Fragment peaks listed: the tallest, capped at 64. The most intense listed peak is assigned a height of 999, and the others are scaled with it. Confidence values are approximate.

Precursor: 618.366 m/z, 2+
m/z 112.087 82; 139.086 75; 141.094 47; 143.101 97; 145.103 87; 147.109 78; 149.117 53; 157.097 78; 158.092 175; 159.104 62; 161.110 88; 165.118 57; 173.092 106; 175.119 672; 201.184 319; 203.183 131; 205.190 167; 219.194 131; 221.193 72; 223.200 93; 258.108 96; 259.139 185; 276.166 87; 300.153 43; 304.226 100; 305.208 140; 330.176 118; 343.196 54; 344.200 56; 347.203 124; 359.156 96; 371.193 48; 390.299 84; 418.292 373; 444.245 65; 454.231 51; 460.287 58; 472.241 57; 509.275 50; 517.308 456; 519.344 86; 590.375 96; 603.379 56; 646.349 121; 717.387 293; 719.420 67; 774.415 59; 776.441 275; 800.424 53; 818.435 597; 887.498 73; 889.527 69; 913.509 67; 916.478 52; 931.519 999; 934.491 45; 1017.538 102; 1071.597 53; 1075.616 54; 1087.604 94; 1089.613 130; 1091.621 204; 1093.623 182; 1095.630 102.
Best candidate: [iTRAQ8plex]-LTAEGIATR 99%
Mods: an iTRAQ 8-plex tag on the N-terminus
Formula: C46[13C]7H94N15[15N]O17
Explained intensity: 50%
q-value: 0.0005
Species: Phaeodactylum tricornutum
Precursor neutral mass: 1234.717 Da
Order not shown by the fragments: none
Fragment ions:
y1: 175.119
y2: 276.166
y3: 347.203
y4: 460.287
y5: 517.308
y6: 646.349
y7: 717.387
y8: 818.435
b1: 418.292
b2: 519.344
b3: 590.375
b4: 719.420
b5: 776.441
b6: 889.527
y1-NH3: 158.092
y2-NH3: 259.139
y3-NH3: 330.176
y8-H2O: 800.424
a1: 390.299
internal TA: 173.092
internal AEG: 258.108
internal EGI: 300.153
internal GIAT: 343.196
internal TAEG: 359.156
internal AEGI: 371.193
imm(R-NH3): 112.087

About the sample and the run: The sample analysed here came from Phaeodactylum tricornutum. Sample details: material: cells. Digested with trypsin. The spectra were recorded on LTQ Orbitrap Velos.